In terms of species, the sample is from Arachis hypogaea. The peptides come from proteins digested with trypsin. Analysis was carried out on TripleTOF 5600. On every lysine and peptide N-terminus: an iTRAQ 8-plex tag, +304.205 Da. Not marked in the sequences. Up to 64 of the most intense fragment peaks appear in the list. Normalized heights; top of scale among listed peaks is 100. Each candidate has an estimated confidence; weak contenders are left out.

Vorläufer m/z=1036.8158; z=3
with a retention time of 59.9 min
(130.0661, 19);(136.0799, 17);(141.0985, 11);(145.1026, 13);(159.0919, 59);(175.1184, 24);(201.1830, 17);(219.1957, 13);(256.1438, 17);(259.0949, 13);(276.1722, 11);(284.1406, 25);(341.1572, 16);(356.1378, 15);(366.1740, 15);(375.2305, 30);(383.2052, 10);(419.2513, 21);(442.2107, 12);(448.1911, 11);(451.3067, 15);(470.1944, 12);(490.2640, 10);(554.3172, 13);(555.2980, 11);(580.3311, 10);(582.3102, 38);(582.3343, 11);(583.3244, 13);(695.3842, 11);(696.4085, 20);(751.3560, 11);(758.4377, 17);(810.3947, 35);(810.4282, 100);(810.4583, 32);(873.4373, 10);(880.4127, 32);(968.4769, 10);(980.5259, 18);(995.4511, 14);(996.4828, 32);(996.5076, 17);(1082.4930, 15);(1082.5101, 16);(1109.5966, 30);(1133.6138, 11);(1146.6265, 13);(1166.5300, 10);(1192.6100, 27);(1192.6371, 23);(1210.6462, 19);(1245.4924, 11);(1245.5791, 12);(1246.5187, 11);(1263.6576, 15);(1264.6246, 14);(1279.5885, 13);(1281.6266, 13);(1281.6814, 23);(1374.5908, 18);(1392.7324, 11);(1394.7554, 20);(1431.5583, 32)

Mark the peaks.
m/z 175.1184: y1
m/z 375.2305: y3
m/z 490.2640: y4
m/z 880.4127: y7
m/z 995.4511: y8
m/z 1082.4930: y9
m/z 1374.5908: y11
m/z 419.2513: b1
m/z 582.3102: b2
m/z 810.4282: b4
m/z 996.5076: b5
m/z 1109.5966: b6
m/z 1210.6462: b7
m/z 1281.6814: b8
m/z 1394.7554: b9
m/z 1192.6371: b7-H2O
m/z 1263.6576: b8-H2O
m/z 554.3172: a2
m/z 256.1438: int. PW-CO
m/z 284.1406: int. PW
m/z 159.0919: imm(W)

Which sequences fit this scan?
NYLDWLTALPWGEYSDENFDVTR - near certain

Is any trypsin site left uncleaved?
Count: 0.

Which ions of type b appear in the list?
b1, b2, b4, b5, b6, b7, b8 and b9.

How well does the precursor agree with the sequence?
Theoretical m/z = 1036.8346, thus error = -18.1 ppm.

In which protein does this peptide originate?
Lon protease homolog, mitochondrial (Ahy_B09g096340, A0A444XK44), residues 412 to 434 (other genes whose proteins hold it: 1).